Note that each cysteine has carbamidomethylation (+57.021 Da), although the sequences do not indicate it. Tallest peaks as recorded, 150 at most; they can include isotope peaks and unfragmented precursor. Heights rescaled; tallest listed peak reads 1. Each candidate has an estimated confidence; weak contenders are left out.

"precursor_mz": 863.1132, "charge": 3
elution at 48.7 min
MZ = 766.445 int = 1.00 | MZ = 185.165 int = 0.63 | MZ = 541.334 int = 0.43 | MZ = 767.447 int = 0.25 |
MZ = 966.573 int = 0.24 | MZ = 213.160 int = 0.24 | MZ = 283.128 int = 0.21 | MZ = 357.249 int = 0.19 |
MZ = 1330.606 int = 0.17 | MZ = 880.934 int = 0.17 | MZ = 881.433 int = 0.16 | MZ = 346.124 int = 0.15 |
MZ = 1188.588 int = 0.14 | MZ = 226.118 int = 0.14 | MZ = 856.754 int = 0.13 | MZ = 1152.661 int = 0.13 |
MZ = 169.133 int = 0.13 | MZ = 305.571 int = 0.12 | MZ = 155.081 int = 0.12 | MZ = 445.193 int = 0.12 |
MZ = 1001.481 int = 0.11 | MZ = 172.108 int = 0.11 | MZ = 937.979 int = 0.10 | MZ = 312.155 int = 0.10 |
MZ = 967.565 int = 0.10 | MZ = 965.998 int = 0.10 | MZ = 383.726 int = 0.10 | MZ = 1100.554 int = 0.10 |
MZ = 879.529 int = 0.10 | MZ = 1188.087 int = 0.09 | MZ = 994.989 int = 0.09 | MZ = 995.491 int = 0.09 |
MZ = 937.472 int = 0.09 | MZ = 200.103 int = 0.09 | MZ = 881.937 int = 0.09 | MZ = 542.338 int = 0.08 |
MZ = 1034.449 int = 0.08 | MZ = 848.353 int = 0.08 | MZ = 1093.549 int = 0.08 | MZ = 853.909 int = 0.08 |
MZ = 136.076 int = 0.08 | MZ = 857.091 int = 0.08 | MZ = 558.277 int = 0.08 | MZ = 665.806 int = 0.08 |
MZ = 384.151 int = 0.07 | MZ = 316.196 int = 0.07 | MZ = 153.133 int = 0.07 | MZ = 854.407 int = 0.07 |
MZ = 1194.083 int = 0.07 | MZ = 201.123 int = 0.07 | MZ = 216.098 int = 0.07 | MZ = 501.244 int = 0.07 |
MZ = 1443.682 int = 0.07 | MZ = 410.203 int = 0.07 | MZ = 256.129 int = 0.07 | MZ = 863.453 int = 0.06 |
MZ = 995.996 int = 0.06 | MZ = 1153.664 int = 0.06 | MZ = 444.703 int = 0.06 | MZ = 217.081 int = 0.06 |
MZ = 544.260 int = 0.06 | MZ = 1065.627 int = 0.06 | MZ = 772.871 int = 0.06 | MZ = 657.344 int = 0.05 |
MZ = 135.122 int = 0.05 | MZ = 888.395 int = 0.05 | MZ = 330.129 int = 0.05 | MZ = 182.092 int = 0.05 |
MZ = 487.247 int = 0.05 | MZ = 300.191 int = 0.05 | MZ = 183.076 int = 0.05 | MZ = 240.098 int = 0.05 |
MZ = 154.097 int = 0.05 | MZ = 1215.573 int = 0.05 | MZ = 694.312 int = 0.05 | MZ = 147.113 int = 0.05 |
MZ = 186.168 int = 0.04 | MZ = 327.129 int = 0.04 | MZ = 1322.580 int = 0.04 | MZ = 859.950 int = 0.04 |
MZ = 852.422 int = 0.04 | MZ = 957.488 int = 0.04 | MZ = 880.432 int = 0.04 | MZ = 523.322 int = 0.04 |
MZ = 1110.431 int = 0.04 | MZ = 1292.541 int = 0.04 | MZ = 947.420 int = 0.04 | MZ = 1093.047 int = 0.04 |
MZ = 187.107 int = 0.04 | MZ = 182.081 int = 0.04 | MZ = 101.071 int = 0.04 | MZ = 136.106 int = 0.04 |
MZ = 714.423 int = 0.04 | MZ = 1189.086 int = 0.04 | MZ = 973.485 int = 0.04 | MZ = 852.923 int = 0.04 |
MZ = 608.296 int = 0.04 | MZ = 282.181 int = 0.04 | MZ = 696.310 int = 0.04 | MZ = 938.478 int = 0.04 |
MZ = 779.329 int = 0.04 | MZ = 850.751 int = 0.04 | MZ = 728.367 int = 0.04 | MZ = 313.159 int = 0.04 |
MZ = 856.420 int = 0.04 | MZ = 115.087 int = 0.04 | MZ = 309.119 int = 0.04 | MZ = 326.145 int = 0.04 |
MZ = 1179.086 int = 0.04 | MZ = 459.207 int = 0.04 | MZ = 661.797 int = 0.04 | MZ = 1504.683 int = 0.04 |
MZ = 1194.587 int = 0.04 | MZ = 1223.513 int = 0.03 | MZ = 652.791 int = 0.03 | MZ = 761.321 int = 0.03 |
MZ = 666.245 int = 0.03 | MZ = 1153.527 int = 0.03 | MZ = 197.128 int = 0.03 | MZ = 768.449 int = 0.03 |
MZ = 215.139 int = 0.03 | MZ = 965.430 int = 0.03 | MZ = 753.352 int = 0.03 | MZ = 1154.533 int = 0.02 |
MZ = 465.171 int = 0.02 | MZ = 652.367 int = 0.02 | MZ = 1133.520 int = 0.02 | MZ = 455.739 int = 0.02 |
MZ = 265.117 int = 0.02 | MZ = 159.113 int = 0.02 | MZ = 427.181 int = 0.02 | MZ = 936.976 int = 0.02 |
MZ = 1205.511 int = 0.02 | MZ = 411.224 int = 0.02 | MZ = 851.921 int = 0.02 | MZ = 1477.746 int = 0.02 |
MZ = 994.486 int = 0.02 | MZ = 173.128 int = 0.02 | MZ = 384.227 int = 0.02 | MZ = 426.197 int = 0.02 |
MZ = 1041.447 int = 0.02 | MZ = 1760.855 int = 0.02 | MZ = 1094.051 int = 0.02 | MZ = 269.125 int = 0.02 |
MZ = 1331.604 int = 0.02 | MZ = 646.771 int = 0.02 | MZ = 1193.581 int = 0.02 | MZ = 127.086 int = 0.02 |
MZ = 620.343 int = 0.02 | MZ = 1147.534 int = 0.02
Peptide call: VISEEVPDHDNSLSVSIPQPSPLK, probability 0.99
Molecular formula: C113H183N29O40
Mass error: +0.0 ppm
Intensity explained: 49%
Bonds covered: 13 of 23
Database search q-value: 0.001
Protein: Aggrecan core protein (Acan, Q61282)
Protein positions: 17-40
Observed mass: 2586.318 Da
Termini: one end was not made by the enzyme
Order not shown by the fragments: V1-I2, P7-D8, H9-S12, V15-S16, P18-Q19, P20-S21, P22-L23
Marked peaks:
| m/z | ion |
|---|---|
| 101.071 | imm(Q) |
| 147.113 | y1 |
| 159.113 | int(SV-CO) |
| 169.133 | int(VP-CO) |
| 173.128 | int(IS-CO) |
| 185.165 | a2 |
| 186.168 | a2 isotope |
| 187.107 | int(SV) |
| 197.128 | int(VP) |
| 201.123 | int(IS) |
| 213.160 | b2 |
| 217.081 | int(SE) |
| 226.118 | int(PQ) |
| 282.181 | b3-H2O |
| 300.191 | b3 |
| 312.155 | int(VPD) |
| 313.159 | int(VPD) isotope |
| 346.124 | int(SEE) |
| 357.249 | y3 |
| 383.726 | y7²⁺ |
| 384.227 | y7²⁺ isotope |
| 410.203 | int(PQPS) |
| 411.224 | b4-H2O |
| 445.193 | int(SEEV) |
| 459.207 | int(ISEE) |
| 465.171 | int(PDHD) |
| 523.322 | y5-H2O |
| 541.334 | y5 |
| 542.338 | y5 isotope |
| 558.277 | b5 |
| 620.343 | int(PQPSPL) |
| 652.367 | y6-NH3 |
| 652.791 | b12-H2O²⁺ |
| 657.344 | b6 |
| 661.797 | b12²⁺ |
| 666.245 | int(PDHDNS) |
| 766.445 | y7 |
| 767.447 | y7 isotope |
| 768.449 | y7 2nd isotope |
| 859.950 | y16²⁺ |
| 879.529 | y8 |
| 957.488 | y18-NH3²⁺ |
| 965.998 | y18²⁺ |
| 1065.627 | y10 |
| 1152.661 | y11 |
| 1153.664 | y11 isotope |
| 1179.086 | y22-H2O²⁺ |
| 1188.087 | y22²⁺ |
| 1188.588 | y22²⁺ isotope |
| 1189.086 | y22²⁺ 2nd isotope |
| 1322.580 | b12 |
| 1504.683 | b14-H2O |

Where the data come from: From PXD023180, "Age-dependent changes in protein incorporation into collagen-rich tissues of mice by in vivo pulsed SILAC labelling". organism=Mus musculus. Recorded for this sample: treatment: pulsed SILAC heavy lysine diet. The digest was prepared with trypsin. Spectra were acquired by HCD fragmentation.